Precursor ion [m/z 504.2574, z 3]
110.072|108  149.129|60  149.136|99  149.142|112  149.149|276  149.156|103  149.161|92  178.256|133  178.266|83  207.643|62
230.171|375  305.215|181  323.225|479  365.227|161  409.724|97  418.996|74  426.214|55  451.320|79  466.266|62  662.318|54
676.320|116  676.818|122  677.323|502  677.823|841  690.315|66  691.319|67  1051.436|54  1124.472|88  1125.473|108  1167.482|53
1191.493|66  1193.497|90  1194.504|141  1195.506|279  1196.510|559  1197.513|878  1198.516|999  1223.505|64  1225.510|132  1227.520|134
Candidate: unknown

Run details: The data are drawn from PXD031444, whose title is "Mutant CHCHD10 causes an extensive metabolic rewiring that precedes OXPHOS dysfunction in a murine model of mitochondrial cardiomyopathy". Taxonomy: Mus musculus. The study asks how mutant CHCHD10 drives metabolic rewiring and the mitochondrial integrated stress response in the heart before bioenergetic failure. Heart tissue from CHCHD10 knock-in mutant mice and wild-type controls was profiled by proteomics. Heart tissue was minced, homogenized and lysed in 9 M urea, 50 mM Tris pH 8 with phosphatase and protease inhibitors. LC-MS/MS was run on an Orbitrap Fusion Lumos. Conditions of this sample: material: heart. Proteolysis: trypsin. Fragmentation: HCD; instrument: Orbitrap Fusion Lumos.